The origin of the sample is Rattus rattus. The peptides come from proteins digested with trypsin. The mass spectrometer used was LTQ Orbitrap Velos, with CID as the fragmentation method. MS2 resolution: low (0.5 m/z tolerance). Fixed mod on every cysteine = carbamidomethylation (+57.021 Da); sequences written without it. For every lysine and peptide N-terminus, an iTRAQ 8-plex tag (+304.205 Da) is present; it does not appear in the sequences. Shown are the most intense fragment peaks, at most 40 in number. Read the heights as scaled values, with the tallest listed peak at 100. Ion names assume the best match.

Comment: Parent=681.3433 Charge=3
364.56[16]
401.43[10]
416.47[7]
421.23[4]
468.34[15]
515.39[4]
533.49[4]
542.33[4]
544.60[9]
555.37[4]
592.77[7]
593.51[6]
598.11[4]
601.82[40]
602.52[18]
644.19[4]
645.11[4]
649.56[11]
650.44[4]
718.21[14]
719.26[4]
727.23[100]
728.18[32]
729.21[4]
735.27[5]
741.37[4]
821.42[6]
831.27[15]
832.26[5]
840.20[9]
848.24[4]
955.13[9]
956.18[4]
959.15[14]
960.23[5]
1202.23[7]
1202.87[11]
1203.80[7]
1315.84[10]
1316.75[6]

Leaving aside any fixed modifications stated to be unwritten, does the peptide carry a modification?
No.

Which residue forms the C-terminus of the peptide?
Arginine, R.

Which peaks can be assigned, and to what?
y6: 727.23
b7++: 601.82
y6 M+1: 728.18
y6++: 364.56
b1: 468.34
b4: 831.27
b3: 718.21
b5: 959.15
y8: 955.13
y7: 840.20
b7-H2O++: 592.77
b11++: 821.42
b5 M+1: 960.23
b4 M+1: 832.26
y12-H2O++: 735.27
y8 M+1: 956.18
y9++: 542.33
b3 M+1: 719.26
b2: 555.37

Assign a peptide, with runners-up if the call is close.
YSYLQQDLPDNPER
Estimated confidence: very strong, 99%

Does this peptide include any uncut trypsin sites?
Missed cleavages: none.

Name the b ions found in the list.
b1, b2, b3, b4, b5, b7 and b11.

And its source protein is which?
RING-type E3 ubiquitin transferase (Trim27, A0A0G2K8V4, Rattus norvegicus), residues 340 to 353.

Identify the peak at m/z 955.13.
The ion at m/z 955.13 is y8, corresponding to the last 8 residues (DLPDNPER), charge 1+.